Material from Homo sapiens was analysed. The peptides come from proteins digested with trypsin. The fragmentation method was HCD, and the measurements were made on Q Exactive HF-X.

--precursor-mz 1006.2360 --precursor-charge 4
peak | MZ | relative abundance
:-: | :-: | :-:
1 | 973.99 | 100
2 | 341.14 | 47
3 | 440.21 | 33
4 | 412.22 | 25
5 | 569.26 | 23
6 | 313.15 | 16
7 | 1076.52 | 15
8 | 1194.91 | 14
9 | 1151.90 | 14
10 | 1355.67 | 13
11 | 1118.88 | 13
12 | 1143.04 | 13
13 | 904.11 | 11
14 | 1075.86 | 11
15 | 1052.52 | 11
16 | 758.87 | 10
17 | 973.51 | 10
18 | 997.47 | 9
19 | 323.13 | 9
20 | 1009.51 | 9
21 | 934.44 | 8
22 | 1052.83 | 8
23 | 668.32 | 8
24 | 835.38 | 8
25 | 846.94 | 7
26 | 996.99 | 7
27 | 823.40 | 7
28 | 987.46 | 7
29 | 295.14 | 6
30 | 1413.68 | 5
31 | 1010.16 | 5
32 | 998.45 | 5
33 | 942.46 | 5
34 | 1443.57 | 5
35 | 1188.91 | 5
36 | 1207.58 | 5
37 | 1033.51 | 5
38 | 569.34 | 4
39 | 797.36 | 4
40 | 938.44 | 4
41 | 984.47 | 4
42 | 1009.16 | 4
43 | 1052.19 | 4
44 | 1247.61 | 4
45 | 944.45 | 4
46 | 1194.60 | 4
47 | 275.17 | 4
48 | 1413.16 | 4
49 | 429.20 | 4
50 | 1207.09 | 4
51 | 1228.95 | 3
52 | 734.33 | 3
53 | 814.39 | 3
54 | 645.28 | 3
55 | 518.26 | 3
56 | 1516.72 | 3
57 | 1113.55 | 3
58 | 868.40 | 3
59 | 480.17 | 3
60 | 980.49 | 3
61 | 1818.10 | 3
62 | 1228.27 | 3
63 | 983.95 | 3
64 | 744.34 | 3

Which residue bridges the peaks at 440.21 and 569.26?
Gap of 129.05 observed, consistent with residue mass 129.04 for glutamate (E).

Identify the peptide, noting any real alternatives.
(pyro)-QGTAVEVEAESLDPTVKPVDVGGDEPEEKVVTSENEAGK (very high)

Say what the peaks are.
275.17 (y_3) | 313.15 (a_4) | 323.13 (b_4-H2O) | 341.14 (b_4) | 412.22 (a_5) | 429.20 (internal EVEA) | 440.21 (b_5) | 518.26 (y_5) | 569.26 (b_6) | 668.32 (b_7) | 734.33 (y_7) | 758.87 (y_14++) | 797.36 (b_8) | 814.39 (y_15-H2O++) | 823.40 (y_15++) | 835.38 (y_8) | 868.40 (b_9) | 904.11 (y_26+++) | 934.44 (y_9) | 942.46 (y_27+++) | 987.46 (y_19++) | 1009.16 (y_29+++) | 1009.51 (y_29+++ M+1) | 1033.51 (y_10) | 1052.19 (y_30+++) | 1052.52 (y_30+++ M+1) | 1075.86 (y_31+++) | 1118.88 (y_32+++) | 1143.04 (y_22++) | 1151.90 (y_33+++) | 1194.91 (y_34+++) | 1207.09 (y_23++) | 1247.61 (y_24-H2O++) | 1355.67 (y_26++) | 1516.72 (y_14)

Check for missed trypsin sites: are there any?
missed=1; after K29.

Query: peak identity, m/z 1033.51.
m/z 1033.51 corresponds to y_10, i.e. the last 10 residues (VVTSENEAGK), charge 1+.